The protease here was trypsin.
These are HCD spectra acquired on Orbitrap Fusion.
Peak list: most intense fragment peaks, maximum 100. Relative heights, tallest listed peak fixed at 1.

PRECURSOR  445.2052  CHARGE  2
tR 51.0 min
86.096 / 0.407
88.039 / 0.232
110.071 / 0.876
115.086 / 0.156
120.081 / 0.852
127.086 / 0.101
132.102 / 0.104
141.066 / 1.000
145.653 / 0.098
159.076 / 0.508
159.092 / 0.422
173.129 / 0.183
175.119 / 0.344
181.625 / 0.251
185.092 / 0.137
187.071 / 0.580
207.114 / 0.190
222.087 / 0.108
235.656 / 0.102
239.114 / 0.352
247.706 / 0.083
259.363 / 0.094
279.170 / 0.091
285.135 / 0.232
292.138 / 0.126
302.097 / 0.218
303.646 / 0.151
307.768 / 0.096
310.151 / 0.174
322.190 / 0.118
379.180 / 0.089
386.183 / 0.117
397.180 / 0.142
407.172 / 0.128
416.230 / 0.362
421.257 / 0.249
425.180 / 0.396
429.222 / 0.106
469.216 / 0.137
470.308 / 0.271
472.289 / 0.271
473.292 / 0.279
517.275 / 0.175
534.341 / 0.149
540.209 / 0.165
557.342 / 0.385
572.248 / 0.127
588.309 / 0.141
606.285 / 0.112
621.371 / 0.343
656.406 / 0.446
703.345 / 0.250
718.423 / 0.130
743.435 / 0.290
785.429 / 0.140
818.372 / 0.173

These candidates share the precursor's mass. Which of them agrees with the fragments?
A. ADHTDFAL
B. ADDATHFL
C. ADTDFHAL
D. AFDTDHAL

ADDATHFL, option B. Matching b and y ions: 6 for A, 9 for B, 4 for C and 2 for D.

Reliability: confident
Peaks accounted for:
imm(L/I) 86.096
imm(D) 88.039
imm(H) 110.071
imm(F) 120.081
y1 132.102
a2 159.076
b2 187.071
y2 279.170
internal-ATH-H2O 292.138
b3 302.097
internal-ATH 310.151
internal-THF 386.183
y3 416.230
internal-DATH 425.180
y4 517.275
y5 588.309
y6 703.345
y7 818.372